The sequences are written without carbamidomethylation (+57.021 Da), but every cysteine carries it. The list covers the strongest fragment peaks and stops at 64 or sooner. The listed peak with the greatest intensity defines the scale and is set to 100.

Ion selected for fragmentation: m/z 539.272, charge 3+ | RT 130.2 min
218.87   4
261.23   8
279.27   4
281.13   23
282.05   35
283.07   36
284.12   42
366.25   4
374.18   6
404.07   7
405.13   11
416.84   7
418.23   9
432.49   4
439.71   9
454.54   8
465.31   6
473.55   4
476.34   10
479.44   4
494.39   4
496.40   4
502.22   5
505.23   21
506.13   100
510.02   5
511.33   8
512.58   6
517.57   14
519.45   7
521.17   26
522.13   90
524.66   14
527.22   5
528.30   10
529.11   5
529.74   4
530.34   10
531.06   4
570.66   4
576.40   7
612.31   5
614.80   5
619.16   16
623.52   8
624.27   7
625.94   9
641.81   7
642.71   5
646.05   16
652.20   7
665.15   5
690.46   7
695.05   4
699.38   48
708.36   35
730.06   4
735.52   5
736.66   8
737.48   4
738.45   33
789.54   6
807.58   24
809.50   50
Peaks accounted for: 476.34 is y4, 623.52 is y5, 738.45 is y6, 809.50 is y7, 405.13 is y7²⁺, 576.40 is y11²⁺, 625.94 is y12²⁺, 699.38 is y13²⁺, 366.25 is b3, 465.31 is b4, 708.36 is b7, 807.58 is b8, 439.71 is b9²⁺
Peptide call: AFFVGDAVADFSLEK, 0.99
Modifications: none | Chemical formula: C76H110N16O23 | Intensity explained: 28% | Bonds covered: 8 of 14 | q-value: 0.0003 | Species: Bacillus subtilis

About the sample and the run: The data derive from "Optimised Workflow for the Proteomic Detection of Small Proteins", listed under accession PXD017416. Organism(s): Bacillus subtilis subsp. subtilis str. 168. Experimental condition: strain: 168 trp+; material: cells; extract: Lys-C digest; method: LTQ Orbitrap Elite, CID. Note that fragmentation was by CID. Low-resolution MS/MS; allow 0.5 m/z on fragment masses.